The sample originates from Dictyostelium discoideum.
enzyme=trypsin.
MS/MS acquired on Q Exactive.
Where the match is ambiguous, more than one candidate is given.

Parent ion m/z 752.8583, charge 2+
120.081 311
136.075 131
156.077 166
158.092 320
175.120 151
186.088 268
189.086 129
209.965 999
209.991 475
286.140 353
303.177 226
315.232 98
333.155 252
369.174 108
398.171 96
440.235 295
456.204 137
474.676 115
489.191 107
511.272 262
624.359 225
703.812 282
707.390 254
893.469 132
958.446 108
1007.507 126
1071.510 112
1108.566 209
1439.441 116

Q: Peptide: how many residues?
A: Residue count: 12.

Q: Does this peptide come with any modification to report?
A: Yes. What should be reported: oxidation on M7.

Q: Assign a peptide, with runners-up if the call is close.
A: NAFTNWM[+15.9949]IAHQR (prob. 98%)

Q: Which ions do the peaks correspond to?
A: 120.08 immonium F, 158.09 a2, 175.12 y1, 186.09 b2, 303.18 y2, 333.16 b3, 440.24 y3, 511.27 y4, 624.36 y5, 707.39 y6-CH4SO, 893.47 y7-CH4SO, 1071.51 y8, 1108.57 y9-CH4SO

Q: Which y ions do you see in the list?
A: y1, y2, y3, y4, y5 and y8.

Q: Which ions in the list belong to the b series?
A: b2 and b3.

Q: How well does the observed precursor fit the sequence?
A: The mass error is -1.4 ppm, as the calculated m/z is 752.8593.